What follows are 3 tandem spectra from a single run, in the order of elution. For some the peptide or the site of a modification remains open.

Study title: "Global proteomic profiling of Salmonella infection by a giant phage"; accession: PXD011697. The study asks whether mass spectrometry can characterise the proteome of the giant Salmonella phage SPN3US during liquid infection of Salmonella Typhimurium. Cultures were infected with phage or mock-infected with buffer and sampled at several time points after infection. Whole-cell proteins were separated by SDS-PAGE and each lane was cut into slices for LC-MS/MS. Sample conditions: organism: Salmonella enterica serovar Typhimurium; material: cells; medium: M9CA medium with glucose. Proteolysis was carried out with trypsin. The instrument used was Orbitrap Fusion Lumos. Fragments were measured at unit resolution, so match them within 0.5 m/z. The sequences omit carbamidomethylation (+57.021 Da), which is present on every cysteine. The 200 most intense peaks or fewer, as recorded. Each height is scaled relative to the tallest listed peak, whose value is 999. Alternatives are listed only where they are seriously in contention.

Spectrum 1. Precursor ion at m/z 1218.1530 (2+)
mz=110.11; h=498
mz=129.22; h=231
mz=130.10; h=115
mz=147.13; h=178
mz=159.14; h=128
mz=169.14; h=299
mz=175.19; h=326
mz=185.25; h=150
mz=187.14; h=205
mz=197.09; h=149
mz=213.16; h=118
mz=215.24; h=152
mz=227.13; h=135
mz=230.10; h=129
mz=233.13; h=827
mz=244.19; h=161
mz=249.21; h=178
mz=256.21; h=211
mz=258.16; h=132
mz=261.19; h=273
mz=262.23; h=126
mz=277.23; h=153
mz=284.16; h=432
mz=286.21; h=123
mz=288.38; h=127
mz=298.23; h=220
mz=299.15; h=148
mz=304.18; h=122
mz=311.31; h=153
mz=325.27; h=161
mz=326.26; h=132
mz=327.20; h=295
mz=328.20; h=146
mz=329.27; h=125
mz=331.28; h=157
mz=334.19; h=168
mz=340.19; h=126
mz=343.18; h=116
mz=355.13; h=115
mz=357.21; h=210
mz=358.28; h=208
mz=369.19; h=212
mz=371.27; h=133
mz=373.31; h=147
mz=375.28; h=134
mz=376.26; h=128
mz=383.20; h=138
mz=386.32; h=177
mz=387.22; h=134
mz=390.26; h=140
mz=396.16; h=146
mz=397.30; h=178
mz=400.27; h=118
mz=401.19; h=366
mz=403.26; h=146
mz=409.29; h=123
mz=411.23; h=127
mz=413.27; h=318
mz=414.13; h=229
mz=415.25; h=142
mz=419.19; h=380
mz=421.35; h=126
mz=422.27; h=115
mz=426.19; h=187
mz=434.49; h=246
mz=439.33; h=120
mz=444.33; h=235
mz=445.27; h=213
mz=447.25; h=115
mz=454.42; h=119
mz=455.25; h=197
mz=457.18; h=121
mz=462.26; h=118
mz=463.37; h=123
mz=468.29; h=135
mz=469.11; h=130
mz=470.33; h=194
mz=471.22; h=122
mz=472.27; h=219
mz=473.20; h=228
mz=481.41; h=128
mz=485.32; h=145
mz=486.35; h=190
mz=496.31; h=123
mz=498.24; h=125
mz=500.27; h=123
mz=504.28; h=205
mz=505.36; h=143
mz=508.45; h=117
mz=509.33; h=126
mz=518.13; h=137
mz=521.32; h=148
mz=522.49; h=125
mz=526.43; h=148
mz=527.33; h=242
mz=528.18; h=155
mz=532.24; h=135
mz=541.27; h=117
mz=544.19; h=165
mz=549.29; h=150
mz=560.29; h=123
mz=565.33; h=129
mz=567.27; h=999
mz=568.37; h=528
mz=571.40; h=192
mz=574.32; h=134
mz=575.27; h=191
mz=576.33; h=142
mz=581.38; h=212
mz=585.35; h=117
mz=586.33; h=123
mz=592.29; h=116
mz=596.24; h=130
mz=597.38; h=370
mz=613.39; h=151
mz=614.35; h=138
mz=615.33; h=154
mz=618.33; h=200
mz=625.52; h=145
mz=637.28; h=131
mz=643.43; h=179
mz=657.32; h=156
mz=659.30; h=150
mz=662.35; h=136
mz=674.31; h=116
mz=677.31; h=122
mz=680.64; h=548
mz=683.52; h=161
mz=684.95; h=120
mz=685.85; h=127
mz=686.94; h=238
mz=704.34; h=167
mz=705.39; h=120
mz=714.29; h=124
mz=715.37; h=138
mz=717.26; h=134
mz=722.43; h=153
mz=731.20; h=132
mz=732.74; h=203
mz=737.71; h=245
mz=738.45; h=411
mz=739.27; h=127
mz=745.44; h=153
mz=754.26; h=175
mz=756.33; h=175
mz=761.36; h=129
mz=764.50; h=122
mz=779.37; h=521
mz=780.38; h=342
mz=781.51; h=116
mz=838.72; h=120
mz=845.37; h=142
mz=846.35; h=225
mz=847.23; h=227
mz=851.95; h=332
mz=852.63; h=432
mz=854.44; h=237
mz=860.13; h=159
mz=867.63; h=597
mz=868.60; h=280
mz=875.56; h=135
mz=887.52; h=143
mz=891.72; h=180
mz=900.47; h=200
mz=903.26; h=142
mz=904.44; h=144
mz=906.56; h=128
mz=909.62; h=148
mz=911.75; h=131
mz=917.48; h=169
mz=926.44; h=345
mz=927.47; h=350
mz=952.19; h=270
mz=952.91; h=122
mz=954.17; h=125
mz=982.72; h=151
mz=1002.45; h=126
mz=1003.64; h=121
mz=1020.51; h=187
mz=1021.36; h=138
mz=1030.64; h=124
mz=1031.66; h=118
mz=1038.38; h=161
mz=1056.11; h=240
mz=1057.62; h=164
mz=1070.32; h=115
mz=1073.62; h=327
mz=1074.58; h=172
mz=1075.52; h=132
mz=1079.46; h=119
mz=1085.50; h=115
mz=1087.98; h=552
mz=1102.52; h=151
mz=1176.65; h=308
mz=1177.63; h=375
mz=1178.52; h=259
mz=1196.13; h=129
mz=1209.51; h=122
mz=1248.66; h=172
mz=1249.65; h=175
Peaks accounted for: 175.19 = y1 +R; 401.19 = y3 +IL; 597.38 = y5 +PV; 867.63 = y7 +NR; 982.72 = y8 +D; 680.64 = y11(2+) +TLY; 851.95 = y14(2+) +LDD; 185.25 = b2 +IA; 256.21 = b3 +A; 470.33 = b5 +LT; 1176.65 = b11; 1057.62 = b10-18; 868.60 = y7 13C
Possible peptides:
* IAALTFDLDDTLYDNRPVILR at M+1 90%
Backbone bonds with an ion: 11 of 20

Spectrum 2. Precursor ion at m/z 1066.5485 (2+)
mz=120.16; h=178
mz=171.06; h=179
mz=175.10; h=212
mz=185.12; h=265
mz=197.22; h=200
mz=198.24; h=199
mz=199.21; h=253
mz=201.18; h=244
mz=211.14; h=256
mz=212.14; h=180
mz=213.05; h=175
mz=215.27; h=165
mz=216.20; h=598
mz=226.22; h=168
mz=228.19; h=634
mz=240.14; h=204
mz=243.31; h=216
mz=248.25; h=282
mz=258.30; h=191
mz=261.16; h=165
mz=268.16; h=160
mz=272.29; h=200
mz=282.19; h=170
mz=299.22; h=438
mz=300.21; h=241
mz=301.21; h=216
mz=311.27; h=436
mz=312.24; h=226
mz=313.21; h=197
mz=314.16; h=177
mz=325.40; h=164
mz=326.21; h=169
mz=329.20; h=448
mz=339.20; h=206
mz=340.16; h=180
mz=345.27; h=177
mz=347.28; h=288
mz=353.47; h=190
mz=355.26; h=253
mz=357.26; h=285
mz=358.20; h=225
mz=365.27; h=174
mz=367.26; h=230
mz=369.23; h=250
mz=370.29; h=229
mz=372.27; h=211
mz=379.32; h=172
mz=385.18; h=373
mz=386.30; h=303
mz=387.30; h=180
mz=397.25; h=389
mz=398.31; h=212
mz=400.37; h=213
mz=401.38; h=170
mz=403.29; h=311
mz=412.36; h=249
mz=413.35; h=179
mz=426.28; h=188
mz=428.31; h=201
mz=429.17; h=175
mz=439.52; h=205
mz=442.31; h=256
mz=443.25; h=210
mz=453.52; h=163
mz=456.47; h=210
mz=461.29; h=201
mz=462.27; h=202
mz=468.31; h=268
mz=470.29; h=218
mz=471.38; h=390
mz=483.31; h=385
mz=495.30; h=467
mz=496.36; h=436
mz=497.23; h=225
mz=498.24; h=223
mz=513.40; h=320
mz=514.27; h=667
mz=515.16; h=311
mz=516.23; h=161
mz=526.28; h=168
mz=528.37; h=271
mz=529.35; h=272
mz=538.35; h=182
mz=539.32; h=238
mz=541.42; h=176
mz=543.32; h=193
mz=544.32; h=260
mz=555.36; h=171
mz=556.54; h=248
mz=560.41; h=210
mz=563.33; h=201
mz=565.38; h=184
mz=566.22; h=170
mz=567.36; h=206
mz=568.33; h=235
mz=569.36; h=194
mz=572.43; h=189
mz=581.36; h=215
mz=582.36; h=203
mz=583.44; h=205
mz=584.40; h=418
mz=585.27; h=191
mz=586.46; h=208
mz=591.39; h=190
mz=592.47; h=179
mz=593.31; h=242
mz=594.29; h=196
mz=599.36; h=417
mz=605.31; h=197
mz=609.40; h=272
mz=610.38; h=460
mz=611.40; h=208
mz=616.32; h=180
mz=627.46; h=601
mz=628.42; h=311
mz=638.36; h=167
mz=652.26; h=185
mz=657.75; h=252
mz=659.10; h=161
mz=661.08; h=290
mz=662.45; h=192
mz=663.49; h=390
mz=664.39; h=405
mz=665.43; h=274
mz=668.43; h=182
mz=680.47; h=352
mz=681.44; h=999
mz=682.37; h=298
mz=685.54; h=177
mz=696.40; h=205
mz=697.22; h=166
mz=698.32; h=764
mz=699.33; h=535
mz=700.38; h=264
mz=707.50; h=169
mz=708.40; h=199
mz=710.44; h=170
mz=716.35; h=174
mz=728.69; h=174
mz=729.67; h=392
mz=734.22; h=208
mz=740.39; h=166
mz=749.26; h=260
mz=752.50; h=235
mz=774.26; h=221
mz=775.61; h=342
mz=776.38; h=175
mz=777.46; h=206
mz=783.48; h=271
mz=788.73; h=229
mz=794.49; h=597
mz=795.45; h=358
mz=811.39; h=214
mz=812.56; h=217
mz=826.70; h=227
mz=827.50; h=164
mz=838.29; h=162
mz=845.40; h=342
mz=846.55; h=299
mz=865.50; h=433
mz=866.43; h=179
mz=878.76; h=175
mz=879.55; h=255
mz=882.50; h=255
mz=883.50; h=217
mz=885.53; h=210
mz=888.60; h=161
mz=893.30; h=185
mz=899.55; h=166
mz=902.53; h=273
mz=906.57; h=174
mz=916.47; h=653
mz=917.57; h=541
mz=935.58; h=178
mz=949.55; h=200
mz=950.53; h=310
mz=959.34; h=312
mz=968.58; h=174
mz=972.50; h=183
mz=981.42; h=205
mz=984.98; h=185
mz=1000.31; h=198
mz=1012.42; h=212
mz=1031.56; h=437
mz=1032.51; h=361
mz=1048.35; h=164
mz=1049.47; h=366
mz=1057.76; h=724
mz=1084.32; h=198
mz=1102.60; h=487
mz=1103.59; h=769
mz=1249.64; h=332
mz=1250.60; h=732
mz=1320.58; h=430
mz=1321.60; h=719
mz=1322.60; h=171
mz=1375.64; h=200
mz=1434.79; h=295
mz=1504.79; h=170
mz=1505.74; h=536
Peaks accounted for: 248.25 = y2 +TK; 385.18 = y3 +H; 513.40 = y4 +Q; 584.40 = y5 +A; 1032.51 = y9; 1103.59 = y10 +A; 1250.60 = y11 +F; 1321.60 = y12 +A; 1434.79 = y13 +L; 1505.74 = y14 +A; 216.20 = b2 +NT; 329.20 = b3 +L; 514.27 = b5 +GQ; 627.46 = b6 +L; 698.32 = b7 +A; 811.39 = b8 +L; 882.50 = b9 +A; 367.26 = y3-18; 311.27 = b3-18; 369.23 = b4-17; 609.40 = b6-18; 610.38 = b6-17; 680.47 = b7-18; 794.49 = b8-17; 865.50 = b9-17; 599.36 = a6; 783.48 = a8; 1057.76 = p-18(2+); 120.16 = immonium F; 515.16 = b5 13C; 585.27 = y5 13C; 611.40 = b6-17 13C; 628.42 = b6 13C; 795.45 = b8-17 13C; 866.43 = b9-17 13C; 1322.60 = y12 13C
Possible peptides:
* NTLGQLALAFADAFN[Deamidated]AQHTK 90%
Backbone bonds with an ion: 13 of 19

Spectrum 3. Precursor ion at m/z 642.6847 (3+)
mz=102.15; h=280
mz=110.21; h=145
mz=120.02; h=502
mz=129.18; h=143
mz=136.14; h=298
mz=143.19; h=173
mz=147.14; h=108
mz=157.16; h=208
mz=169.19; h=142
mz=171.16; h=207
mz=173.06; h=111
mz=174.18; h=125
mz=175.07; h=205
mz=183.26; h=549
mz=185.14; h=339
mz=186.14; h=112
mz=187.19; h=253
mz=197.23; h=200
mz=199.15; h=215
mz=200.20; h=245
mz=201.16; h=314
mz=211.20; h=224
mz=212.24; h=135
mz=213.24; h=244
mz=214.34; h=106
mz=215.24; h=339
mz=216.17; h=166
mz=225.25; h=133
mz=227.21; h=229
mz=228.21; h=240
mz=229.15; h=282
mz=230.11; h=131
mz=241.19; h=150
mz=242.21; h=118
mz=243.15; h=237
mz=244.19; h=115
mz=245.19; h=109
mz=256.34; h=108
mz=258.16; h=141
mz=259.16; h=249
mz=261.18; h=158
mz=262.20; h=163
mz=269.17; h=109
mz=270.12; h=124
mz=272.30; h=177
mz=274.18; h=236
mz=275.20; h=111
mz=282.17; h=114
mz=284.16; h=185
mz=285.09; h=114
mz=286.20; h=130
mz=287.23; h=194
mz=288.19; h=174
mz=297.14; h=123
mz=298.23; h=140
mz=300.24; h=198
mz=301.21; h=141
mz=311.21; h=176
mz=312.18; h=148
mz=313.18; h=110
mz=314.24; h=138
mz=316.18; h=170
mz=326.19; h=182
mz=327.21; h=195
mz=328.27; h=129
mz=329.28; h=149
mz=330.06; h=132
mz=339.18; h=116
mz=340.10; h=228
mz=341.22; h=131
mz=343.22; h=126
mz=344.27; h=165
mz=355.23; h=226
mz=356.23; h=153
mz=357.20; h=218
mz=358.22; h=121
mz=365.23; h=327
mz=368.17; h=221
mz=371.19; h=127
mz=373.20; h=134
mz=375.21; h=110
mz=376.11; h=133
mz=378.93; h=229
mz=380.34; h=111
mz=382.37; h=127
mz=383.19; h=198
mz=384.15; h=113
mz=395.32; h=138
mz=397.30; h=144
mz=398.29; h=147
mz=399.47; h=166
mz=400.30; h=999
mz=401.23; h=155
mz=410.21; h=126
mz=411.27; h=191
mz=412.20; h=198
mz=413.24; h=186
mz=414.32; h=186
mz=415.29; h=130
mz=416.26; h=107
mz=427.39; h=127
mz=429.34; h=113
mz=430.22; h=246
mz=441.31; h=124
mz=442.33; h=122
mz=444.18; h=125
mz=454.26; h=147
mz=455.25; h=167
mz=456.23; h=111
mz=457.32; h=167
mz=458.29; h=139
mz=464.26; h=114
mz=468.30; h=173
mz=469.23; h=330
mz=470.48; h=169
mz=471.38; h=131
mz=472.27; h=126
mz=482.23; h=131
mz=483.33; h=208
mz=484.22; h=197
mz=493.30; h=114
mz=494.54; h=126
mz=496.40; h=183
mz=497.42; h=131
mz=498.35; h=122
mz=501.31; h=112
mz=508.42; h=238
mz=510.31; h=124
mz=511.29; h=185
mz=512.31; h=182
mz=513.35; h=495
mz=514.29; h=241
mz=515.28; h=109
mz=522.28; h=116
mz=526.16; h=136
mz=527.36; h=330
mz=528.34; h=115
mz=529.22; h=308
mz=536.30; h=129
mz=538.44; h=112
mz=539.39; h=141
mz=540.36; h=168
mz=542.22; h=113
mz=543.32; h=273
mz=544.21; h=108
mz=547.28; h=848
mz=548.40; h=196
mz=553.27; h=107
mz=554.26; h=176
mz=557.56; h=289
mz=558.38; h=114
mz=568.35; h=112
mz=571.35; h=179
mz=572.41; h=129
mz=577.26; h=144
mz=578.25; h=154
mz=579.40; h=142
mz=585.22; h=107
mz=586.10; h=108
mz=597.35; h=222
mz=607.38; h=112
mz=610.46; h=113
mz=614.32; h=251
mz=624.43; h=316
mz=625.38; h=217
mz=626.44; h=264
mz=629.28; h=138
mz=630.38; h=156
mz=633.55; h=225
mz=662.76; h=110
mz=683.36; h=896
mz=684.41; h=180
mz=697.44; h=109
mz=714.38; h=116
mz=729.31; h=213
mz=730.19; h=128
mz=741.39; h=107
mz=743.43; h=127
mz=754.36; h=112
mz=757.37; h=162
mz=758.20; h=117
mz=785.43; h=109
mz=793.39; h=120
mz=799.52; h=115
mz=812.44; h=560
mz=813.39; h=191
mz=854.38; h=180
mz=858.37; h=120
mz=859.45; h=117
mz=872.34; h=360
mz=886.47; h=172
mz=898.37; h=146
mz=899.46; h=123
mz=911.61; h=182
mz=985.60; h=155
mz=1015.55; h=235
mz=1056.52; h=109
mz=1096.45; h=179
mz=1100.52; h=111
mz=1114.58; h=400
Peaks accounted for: nothing assigned
Possible peptides: no reliable match